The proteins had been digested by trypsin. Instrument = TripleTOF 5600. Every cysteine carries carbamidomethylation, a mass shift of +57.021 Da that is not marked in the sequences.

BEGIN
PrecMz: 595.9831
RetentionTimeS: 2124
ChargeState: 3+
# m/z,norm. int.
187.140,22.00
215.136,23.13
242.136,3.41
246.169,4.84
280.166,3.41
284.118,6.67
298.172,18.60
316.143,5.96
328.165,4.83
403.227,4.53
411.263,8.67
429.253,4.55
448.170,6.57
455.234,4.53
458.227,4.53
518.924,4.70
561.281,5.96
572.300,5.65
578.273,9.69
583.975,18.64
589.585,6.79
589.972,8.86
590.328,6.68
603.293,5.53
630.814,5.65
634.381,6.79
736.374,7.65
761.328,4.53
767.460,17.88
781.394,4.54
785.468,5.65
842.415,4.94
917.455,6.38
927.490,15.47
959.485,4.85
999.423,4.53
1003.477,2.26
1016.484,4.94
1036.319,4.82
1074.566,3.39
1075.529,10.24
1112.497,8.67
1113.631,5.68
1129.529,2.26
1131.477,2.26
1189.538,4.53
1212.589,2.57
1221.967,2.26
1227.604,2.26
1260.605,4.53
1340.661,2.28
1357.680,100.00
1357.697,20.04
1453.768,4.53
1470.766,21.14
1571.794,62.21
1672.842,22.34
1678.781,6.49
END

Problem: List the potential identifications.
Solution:
  LTTLPADFCGLTHLVK: very high, 99%

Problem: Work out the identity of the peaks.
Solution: 1571.794: y14, 215.136: b2, 1672.842: y15, 187.140: a2, 1470.766: y13, 1357.697: y12, 298.172: b3-18, 767.460: y7, 927.490: y8, 589.972: precursor-18(3+), 411.263: b4-18, 284.118: internal PAD, 630.814: y11(2+), 246.169: y2, 429.253: b4, 455.234: y8-18(2+), 1260.605: y11, 1074.566: y9, 1340.661: y12-17

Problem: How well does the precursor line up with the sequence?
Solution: The m/z should be 595.9904 in theory, so the error is -12.3 ppm.